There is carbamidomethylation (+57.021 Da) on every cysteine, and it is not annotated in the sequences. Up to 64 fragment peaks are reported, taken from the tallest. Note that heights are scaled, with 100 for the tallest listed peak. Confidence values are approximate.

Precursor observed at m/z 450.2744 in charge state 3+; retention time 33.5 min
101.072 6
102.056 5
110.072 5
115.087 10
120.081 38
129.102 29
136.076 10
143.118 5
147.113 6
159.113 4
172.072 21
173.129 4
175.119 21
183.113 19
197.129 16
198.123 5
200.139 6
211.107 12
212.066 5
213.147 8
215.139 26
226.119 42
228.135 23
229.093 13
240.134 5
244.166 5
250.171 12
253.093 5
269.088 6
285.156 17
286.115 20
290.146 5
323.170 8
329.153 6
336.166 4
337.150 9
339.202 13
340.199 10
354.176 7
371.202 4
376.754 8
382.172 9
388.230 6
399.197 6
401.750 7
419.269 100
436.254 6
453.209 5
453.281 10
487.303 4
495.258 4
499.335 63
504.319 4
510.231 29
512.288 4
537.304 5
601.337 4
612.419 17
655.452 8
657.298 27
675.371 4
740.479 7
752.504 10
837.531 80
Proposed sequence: LNNGIPQIPVKR, 99%
Elemental formula: C60H105N19O16 | Theoretical neutral mass: 1347.7987 Da | Mass error: +2.0 ppm | Protein match: 3'-5' RNA helicase YTHDC2 (YTHDC2, Q9H6S0) | Position in protein: 170-181 | Species: Homo sapiens | Measured neutral mass: 1347.801 Da | Order not fixed by the main ion series: L1-N2, P9-K11
Assigned peaks:
y1: 175.119
y4: 499.335
y4++: 250.171
y5: 612.419
y6: 740.479
y7: 837.531
y7++: 419.269
y9++: 504.319
b2: 228.135
b4: 399.197
b5: 512.288
b2-NH3: 211.107
b4-NH3: 382.172
b5-NH3: 495.258
a2: 200.139
a4: 371.202
internal-NG: 172.072
internal-PV: 197.129
internal-PQ-CO: 198.123
internal-PQ: 226.119
internal-NN: 229.093
internal-NGI: 285.156
internal-NNG: 286.115
internal-IPQ: 339.202
internal-PQIP: 436.254
Q immonium: 101.072

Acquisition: The specimen is from Homo sapiens. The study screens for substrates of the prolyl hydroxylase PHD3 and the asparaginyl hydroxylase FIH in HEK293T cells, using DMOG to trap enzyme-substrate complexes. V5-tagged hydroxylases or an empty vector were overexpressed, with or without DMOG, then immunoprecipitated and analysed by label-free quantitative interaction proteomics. The sample: strain: HEK293T; medium: DMEM with 10% fetal calf serum and 2 mM glutamine; method: Q Exactive, HCD, label-free. The protease here was trypsin. MS/MS fragmentation: HCD.